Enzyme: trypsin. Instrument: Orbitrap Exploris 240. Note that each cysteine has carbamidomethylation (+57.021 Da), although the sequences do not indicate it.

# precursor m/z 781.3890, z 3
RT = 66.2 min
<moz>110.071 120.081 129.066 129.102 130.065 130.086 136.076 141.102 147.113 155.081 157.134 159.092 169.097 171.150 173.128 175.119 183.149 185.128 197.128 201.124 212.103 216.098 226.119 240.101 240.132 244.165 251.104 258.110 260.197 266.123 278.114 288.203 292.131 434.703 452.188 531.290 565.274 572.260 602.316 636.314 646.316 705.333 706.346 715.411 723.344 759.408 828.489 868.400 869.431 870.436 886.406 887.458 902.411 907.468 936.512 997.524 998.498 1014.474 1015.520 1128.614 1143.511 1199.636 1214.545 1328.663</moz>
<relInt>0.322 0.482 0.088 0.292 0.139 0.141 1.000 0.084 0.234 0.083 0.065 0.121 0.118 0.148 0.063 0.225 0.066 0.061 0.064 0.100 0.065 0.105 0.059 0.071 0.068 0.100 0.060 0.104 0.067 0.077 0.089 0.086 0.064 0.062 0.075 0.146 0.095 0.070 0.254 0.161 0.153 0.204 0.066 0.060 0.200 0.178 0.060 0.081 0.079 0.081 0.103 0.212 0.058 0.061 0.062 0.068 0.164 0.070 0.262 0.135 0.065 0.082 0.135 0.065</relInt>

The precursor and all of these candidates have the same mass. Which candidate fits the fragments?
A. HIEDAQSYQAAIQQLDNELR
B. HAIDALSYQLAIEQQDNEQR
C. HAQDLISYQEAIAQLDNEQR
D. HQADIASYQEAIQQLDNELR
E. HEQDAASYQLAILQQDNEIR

D. Ion matches (b and y): 12 for A, 1 for B, 3 for C, 20 for D and 10 for E.

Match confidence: 90%
Annotation:
* 110.071 = imm H
* 136.076 = imm Y
* 157.134 = IA-CO internal
* 175.119 = y1+
* 185.128 = IA internal
* 251.104 = SY internal
* 258.110 = QE internal
* 266.123 = b2+
* 288.203 = y2+
* 292.131 = YQ internal
* 434.703 = b8-H2O++
* 452.188 = b4+
* 531.290 = y4+
* 565.274 = b5+
* 572.260 = b10++
* 636.314 = b6+
* 646.316 = y5+
* 705.333 = b7-H2O+
* 723.344 = b7+
* 759.408 = y6+
* 868.400 = b8-H2O+
* 870.436 = y7-NH3+
* 886.406 = b8+
* 887.458 = y7+
* 998.498 = y8-NH3+
* 1014.474 = b9+
* 1015.520 = y8+
* 1128.614 = y9+
* 1143.511 = b10+
* 1199.636 = y10+
* 1214.545 = b11+
* 1328.663 = y11+